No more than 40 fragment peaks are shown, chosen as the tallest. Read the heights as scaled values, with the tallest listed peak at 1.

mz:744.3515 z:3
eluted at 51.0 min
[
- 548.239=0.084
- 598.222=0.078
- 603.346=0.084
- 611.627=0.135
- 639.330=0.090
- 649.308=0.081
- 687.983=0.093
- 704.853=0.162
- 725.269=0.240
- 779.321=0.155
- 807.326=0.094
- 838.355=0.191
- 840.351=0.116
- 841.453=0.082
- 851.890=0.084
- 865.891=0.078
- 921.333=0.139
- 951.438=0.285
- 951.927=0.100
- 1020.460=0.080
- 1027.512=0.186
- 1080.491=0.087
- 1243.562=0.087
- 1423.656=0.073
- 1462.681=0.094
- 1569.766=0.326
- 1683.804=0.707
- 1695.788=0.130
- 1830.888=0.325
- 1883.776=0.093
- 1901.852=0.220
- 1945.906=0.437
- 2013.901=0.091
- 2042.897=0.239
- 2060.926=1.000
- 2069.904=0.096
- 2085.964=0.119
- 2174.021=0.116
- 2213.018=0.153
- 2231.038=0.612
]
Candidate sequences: {"GLDDFNYEHIGEHTGTNIAK": 0.99}
Chemical formula: C97H143N27O34 | Monoisotopic mass: 2230.0291 Da | Precursor error: +1.6 ppm | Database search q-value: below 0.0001 | Measured neutral mass: 2230.033 Da | Order not shown by the fragments: Y7-E8, H9-I10, G11-E12, H13-T14, G15-I18, A19-K20
Marked peaks: b(5) 548.239 | y(6) 603.346 | y(12)^2 639.330 | y(17)^3 649.308 | b(7)-18 807.326 | y(8) 841.453 | y(10) 1027.512 | y(14) 1569.766 | y(15) 1683.804 | y(16) 1830.888 | b(17)-17 1883.776 | y(17) 1945.906 | b(18) 2013.901 | y(18)-18 2042.897 | y(18) 2060.926 | y(19) 2174.021 | precursor 2231.038

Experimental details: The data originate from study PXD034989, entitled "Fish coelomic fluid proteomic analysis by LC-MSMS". The peptides result from digestion with trypsin. Measured on timsTOF Pro.